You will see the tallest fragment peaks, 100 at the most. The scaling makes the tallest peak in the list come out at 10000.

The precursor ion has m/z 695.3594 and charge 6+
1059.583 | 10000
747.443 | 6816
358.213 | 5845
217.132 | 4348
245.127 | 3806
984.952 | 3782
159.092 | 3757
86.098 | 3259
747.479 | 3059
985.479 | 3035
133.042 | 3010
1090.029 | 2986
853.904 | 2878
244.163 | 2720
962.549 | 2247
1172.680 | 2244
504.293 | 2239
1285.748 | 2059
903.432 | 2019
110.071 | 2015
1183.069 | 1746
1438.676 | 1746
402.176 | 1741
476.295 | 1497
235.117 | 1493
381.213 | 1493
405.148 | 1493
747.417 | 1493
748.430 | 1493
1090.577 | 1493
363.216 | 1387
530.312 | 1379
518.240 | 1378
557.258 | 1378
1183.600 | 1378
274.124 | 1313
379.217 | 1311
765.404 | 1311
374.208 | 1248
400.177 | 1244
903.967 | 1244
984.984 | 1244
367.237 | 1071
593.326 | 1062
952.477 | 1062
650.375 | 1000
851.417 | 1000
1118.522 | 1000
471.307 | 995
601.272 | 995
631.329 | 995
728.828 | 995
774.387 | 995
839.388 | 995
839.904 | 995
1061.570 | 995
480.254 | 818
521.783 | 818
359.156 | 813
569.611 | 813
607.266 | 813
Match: C(cam)LQQALHTFQNDIHVYPIWLC(cam)PFILPSQPGLVHPK, high
PTMs: carbamidomethylation on C1 and carbamidomethylation on C21
Monoisotopic mass: 4166.1387 Da
Explained intensity: 62%
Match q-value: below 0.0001
Organism: Homo sapiens
Order taken from the database: C1-L2, Q4-A5, L6-H7, F9-D12, I13-H14, P17-I18, L20-F23, S27-Q28, P29-H33, P34-K35
What each peak is:
ion	m/z
y10	1059.58
y7	747.44
int. PFI	358.21
int. PF-CO	217.13
int. PF	245.13
imm(W)	159.09
imm(L/I)	86.10
a1	133.04
b18++	1090.03
b14++	853.90
y2	244.16
y9	962.55
y11	1172.68
y12	1285.75
b15++	903.43
imm(H)	110.07
b19++	1183.07
b3	402.18
int. HP	235.12
int. LC(cam)PF	518.24
b2	274.12
int. YPI	374.21
b16++	984.98
b8	952.48
b7	851.42
b5	601.27
b12++	728.83
y10-NH3++	521.78
b14+++	569.61

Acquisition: Taxonomy: Homo sapiens. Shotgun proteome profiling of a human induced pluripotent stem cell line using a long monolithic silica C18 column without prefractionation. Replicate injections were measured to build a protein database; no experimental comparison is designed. Sample conditions: material: induced pluripotent stem cells; strain: 32R1-P32. Digestion was done with trypsin. Acquired on TripleTOF 5600.